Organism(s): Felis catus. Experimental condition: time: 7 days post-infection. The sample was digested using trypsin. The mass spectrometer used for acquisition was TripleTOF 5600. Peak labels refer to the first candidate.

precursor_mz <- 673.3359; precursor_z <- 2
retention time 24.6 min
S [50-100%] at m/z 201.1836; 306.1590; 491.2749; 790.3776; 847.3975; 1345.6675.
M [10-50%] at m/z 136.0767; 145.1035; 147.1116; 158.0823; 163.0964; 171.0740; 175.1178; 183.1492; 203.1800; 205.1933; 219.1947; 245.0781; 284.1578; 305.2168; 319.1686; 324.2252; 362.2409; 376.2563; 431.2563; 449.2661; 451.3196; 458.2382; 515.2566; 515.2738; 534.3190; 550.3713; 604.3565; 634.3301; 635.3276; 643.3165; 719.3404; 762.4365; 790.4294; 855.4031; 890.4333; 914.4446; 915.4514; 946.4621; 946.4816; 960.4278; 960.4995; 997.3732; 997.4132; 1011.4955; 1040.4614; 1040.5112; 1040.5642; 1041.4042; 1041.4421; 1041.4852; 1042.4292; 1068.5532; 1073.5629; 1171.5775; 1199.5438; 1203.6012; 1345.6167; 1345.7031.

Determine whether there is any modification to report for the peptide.
Reportable modification: yes; an iTRAQ 8-plex tag on the N-terminus.

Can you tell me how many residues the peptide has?
Number of residues: 9.

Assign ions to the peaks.
175.1178: y(1)+ | 306.1590: y(2)+ | 855.4031: y(7)+ | 362.2409: b(1)+ | 491.2749: b(2)+ | 604.3565: b(3)+ | 762.4365: b(5)+ | 1040.5112: b(7)+ | 1171.5775: b(8)+ | 1345.6675: p+ | 136.0767: imm. Y

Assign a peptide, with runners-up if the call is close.
1) [iTRAQ8plex]-GELASYDMR (confidence 99%)

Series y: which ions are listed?
y1, y2 and y7.

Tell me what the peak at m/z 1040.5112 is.
Ion: b(7)+. m/z: 1040.5112. Corresponds to the first 7 residues (GELASYD), charge 1+.

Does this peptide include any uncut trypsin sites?
There are none.

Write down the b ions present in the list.
b1, b2, b3, b5, b7 and b8.